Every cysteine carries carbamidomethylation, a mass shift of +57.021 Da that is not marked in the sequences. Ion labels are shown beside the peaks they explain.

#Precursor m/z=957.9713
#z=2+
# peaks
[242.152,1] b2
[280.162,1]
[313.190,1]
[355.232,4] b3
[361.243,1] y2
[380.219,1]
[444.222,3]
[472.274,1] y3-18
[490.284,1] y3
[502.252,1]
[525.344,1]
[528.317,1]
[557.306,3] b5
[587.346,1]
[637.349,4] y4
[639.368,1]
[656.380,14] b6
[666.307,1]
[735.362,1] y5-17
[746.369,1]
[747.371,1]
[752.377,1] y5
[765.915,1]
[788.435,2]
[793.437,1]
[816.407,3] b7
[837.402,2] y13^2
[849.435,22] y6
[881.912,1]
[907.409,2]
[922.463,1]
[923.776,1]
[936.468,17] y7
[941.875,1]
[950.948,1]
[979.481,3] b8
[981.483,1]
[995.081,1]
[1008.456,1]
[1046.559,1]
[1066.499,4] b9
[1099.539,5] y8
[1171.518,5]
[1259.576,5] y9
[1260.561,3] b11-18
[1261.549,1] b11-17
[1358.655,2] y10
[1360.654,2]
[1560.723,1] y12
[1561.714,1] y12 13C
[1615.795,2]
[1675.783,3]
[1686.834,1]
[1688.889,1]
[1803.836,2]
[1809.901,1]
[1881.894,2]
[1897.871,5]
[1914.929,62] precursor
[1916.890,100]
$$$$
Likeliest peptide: IQLAMVCYSPDFEK[hydroxyisobutyryl]K [0.90]
Modifications: hydroxyisobutyrylation on K14; Elemental formula: C86H135N19O26S2; Calculated mass: 1913.9267 Da; Precursor mass error: +0.7 ppm; Bonds covered: 11 of 14; Organism: Mus musculus; Precursor neutral mass: 1913.928 Da

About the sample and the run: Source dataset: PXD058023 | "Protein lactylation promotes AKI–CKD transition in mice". Organism: Mus musculus. Proteins were digested with trypsin. Recorded on timsTOF Pro. Charge deconvolution was applied to those fragments whose charge was readable.